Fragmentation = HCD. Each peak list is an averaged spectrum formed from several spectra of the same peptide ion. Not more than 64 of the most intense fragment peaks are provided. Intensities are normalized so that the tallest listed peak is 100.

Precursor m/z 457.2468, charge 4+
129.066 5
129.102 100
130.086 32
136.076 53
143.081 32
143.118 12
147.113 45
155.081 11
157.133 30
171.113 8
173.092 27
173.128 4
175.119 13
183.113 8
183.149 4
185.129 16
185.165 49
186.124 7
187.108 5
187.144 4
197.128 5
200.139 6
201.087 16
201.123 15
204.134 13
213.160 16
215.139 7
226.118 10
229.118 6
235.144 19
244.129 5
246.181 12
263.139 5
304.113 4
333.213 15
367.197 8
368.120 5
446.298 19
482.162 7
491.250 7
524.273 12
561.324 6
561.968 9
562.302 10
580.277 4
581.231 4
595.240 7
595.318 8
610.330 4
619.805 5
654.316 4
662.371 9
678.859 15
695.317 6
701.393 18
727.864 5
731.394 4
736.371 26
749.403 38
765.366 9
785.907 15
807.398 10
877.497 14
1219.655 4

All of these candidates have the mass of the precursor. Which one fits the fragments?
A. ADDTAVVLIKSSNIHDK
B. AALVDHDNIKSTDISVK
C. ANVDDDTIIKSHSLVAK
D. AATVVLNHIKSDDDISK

B, peptide AALVDHDNIKSTDISVK. Per candidate, the matched b and y ions number 1 for A, 17 for B, 1 for C and 4 for D.

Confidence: 0.99
Fragment annotation: {"y1-H2O": 129.10, "y1-NH3": 130.09, "b2": 143.08, "y1": 147.11, "y4-NH3^2": 215.14, "y2": 246.18, "int STD": 304.11, "y3": 333.21, "int DHD": 368.12, "y4": 446.30, "int DHDN": 482.16, "y13^3": 491.25, "y14^3": 524.27, "y5": 561.32, "y15^3": 561.97, "y15^3 iso1": 562.30, "y11^2": 610.33, "y6": 662.37, "y12^2": 678.86, "y13-NH3^2": 727.86, "y7-H2O": 731.39, "y13^2": 736.37, "y7": 749.40, "y14^2": 785.91, "y8": 877.50, "y11": 1219.66}